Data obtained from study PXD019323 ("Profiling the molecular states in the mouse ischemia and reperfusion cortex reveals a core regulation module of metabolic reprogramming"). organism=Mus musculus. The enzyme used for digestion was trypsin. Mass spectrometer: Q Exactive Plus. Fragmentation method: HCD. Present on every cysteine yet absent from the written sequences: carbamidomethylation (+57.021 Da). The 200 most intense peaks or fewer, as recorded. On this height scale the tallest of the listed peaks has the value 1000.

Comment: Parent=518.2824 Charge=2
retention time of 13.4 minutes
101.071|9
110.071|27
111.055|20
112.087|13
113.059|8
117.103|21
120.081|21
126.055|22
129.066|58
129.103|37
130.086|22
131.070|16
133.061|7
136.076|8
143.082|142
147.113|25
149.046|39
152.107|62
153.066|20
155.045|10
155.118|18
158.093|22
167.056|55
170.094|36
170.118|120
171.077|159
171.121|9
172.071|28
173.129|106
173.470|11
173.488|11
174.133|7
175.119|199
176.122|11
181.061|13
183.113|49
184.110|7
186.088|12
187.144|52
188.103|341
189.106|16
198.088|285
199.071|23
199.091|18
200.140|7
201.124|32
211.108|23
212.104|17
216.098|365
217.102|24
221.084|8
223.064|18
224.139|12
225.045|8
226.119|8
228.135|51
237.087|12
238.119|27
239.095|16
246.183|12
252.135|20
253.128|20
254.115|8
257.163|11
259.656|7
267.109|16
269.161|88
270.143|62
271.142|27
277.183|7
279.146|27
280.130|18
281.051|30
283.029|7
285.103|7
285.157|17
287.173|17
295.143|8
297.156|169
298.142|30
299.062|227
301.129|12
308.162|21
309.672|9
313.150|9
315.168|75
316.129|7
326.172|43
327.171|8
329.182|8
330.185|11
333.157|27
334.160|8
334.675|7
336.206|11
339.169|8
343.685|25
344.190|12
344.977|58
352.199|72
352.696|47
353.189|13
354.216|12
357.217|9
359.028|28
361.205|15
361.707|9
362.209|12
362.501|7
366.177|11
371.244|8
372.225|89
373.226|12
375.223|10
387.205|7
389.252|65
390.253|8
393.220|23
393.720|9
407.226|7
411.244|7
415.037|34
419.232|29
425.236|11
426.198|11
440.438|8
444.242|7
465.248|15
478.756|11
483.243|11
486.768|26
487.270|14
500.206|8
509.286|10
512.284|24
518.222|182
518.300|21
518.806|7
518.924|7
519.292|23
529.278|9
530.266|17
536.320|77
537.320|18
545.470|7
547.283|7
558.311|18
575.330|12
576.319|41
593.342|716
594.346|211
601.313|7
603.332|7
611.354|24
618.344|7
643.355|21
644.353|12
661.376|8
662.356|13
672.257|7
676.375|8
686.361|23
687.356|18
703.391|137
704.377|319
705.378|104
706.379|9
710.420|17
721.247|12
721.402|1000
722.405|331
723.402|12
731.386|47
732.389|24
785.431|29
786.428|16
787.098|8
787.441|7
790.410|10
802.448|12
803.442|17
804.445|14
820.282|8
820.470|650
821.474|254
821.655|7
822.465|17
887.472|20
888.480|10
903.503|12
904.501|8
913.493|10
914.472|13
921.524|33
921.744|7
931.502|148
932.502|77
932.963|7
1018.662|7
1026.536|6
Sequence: NTVQGFK[hydroxyisobutyryl]R
Probability: 90%
Error: -0.6 ppm
Share of listed intensity explained: 63%
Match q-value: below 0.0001
Species: Mus musculus
Fragment matches: 101.07 immonium Q, 112.09 immonium R-17, 120.08 immonium F, 158.09 y1-17, 173.13 internal TV-28, 174.13 internal TV-28 iso1, 175.12 y1, 176.12 y1 iso1, 183.11 internal TV-18, 186.09 internal QG, 188.10 a2, 189.11 a2 iso1, 198.09 b2-18, 199.07 b2-17, 199.09 b2-18 iso1, 200.14 internal VQ-28, 201.12 internal TV, 216.10 b2, 217.10 b2 iso1, 228.14 internal VQ, 285.16 internal VQG, 287.17 a3, 297.16 b3-18, 298.14 b3-17, 315.17 b3, 329.18 internal TVQ, 333.16 internal QGF, 334.16 internal QGF iso1, 361.21 y5^2+, 361.71 y5^2+ iso1, 362.21 internal FK[hydroxyisobutyryl], 371.24 y2-18, 372.23 y2-17, 373.23 y2-17 iso1, 389.25 y2, 390.25 y2 iso1, 419.23 internal GFK[hydroxyisobutyryl], 426.20 b4-17, 536.32 y3, 537.32 y3 iso1, 575.33 y4-18, 576.32 y4-17, 593.34 y4, 594.35 y4 iso1, 704.38 y5-17, 705.38 y5-17 iso1, 706.38 y5-17 iso2, 721.40 y5, 722.41 y5 iso1, 723.40 y5 iso2, 803.44 y6-17, 804.45 y6-17 iso1, 820.47 y6, 821.47 y6 iso1, 903.50 y7-18, 904.50 y7-18 iso1, 921.52 y7